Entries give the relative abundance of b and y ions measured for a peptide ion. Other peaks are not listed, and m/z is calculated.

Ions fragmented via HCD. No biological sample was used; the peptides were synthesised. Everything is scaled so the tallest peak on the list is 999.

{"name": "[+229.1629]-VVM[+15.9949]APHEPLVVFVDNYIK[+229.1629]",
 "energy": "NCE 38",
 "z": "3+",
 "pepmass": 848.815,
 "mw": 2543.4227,
 "mass_to_charge": [329.239, 376.276, 428.307, 440.749, 441.250, 489.360, 505.271, 553.797, 575.342, 610.339, 646.380, 652.423, 659.873, 709.407, 743.432, 766.466, 768.455, 782.942, 880.491, 881.493, 980.561, 1009.534, 1127.630, 1226.698, 1325.767, 1535.903],
 "intensity": [120, 669, 100, 749, 230, 450, 999, 539, 190, 649, 629, 200, 430, 240, 40, 390, 20, 30, 130, 410, 230, 180, 250, 140, 50, 50],
 "ion": ["b1+", "y1+", "b2+", "b6++", "y5++", "y2+", "b7++", "b8++", "b3+", "b9++", "b4+", "y3+", "b10++", "b11++", "b5+", "y4+", "y11++", "b12++", "b6+", "y5+", "y6+", "b7+", "y7+", "y8+", "y9+", "y11+"]}

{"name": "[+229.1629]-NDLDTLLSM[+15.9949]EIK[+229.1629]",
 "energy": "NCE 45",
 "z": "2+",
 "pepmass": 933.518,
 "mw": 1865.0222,
 "mass_to_charge": [344.213, 376.276, 459.240, 489.360, 572.324, 590.346, 618.402, 687.351, 788.399, 901.483, 1014.567, 1101.599],
 "intensity": [280, 480, 979, 220, 170, 20, 90, 999, 420, 250, 100, 40],
 "ion": ["b1+", "y1+", "b2+", "y2+", "b3+", "y8++", "y3+", "b4+", "b5+", "b6+", "b7+", "b8+"]}

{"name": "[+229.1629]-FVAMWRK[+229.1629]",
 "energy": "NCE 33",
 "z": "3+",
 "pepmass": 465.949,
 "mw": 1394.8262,
 "mass_to_charge": [266.692, 359.732, 376.276, 377.239, 425.252, 460.771, 476.307, 510.305, 510.786, 532.377, 547.344, 678.385, 718.456, 864.464, 920.534, 1019.602],
 "intensity": [70, 130, 999, 270, 50, 110, 390, 290, 330, 10, 819, 460, 10, 60, 20, 10],
 "ion": ["y2++", "y3++", "y1+", "b1+", "y4++", "y5++", "b2+", "y6++", "b6++", "y2+", "b3+", "b4+", "y3+", "b5+", "y5+", "y6+"]}

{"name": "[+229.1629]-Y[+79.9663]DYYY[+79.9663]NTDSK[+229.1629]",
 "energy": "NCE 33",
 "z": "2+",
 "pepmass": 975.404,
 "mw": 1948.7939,
 "mass_to_charge": [376.276, 463.308, 473.200, 578.335, 588.227, 679.382, 751.290, 793.425, 914.353, 1036.455, 1157.383, 1199.518, 1271.426, 1362.582, 1477.609, 1487.501, 1574.533],
 "intensity": [230, 999, 240, 130, 719, 90, 200, 130, 160, 110, 80, 90, 40, 220, 50, 210, 20],
 "ion": ["y1+", "y2+", "b1+", "y3+", "b2+", "y4+", "b3+", "y5+", "b4+", "y6+", "b5+", "y7+", "b6+", "y8+", "y9+", "b8+", "b9+"]}

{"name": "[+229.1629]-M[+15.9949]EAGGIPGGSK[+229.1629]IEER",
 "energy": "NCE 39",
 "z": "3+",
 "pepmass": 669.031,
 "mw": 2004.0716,
 "mass_to_charge": [175.119, 304.162, 377.206, 433.204, 452.277, 495.793, 506.248, 524.303, 546.288, 552.814, 577.285, 601.341, 634.307, 657.883, 686.393, 691.328, 714.904, 730.403, 750.423, 804.412, 814.944, 851.466, 915.987, 1104.621, 1201.674, 1428.801],
 "intensity": [569, 709, 60, 50, 50, 40, 50, 60, 50, 30, 30, 999, 30, 50, 60, 180, 90, 10, 160, 70, 130, 30, 20, 50, 340, 20],
 "ion": ["y1+", "y2+", "b1+", "y3+", "y5++", "y6++", "b2+", "y7++", "y4+", "y8++", "b3+", "y9++", "b4+", "y10++", "y11++", "b5+", "y12++", "b11++", "y13++", "b6+", "y14++", "b13++", "b14++", "y8+", "y9+", "y12+"]}

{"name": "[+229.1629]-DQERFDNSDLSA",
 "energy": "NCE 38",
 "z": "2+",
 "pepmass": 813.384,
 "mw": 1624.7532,
 "mass_to_charge": [177.087, 345.197, 473.256, 510.751, 567.773, 602.298, 611.289, 668.802, 725.344, 758.399, 768.860, 1020.495, 1024.469, 1281.571, 1336.597],
 "intensity": [200, 420, 180, 639, 80, 230, 70, 999, 50, 20, 30, 30, 20, 40, 50],
 "ion": ["y2+", "b1+", "b2+", "b6++", "b7++", "b3+", "b8++", "b9++", "b10++", "b4+", "b11++", "b6+", "y9+", "y11+", "b9+"]}

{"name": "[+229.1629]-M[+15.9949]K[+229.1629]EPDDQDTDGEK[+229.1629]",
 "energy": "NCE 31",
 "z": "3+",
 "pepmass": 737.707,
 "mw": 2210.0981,
 "mass_to_charge": [376.276, 432.257, 538.297, 562.340, 595.810, 659.839, 674.807, 677.367, 767.877, 778.414, 825.390, 893.441, 917.957, 1021.500, 1136.527, 1348.607],
 "intensity": [363, 272, 636, 999, 999, 91, 91, 272, 91, 545, 454, 182, 182, 726, 545, 182],
 "ion": ["y1+", "b3++", "b5++", "y3+", "b6++", "b7++", "y10++", "y4+", "b9++", "y5+", "b10++", "y6+", "y12++", "y7+", "y8+", "y10+"]}

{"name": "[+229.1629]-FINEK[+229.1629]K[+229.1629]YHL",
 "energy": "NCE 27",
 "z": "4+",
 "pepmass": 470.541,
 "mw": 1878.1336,
 "mass_to_charge": [132.102, 269.161, 377.239, 382.918, 395.245, 432.224, 483.313, 490.323, 537.667, 545.837, 573.874, 583.354, 604.366, 733.408],
 "intensity": [50, 170, 30, 20, 20, 30, 360, 40, 999, 30, 20, 270, 30, 20],
 "ion": ["y1+", "y2+", "b1+", "y5+++", "y4++", "y3+", "b6+++", "b2+", "b7+++", "b5++", "y5++", "b8+++", "b3+", "b4+"]}

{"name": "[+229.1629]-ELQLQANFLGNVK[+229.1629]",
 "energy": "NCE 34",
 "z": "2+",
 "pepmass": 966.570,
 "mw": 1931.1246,
 "mass_to_charge": [359.213, 376.276, 472.297, 475.344, 589.387, 600.355, 646.409, 713.440, 759.493, 841.498, 906.561, 912.535, 1020.604, 1026.578, 1091.641, 1173.646, 1219.700, 1286.731, 1332.784, 1343.752, 1457.795, 1460.842, 1556.863, 1573.926],
 "intensity": [759, 889, 549, 310, 210, 999, 719, 569, 330, 549, 230, 310, 270, 240, 360, 180, 260, 160, 180, 60, 90, 100, 80, 70],
 "ion": ["b1+", "y1+", "b2+", "y2+", "y3+", "b3+", "y4+", "b4+", "y5+", "b5+", "y6+", "b6+", "y7+", "b7+", "y8+", "b8+", "y9+", "b9+", "y10+", "b10+", "b11+", "y11+", "b12+", "y12+"]}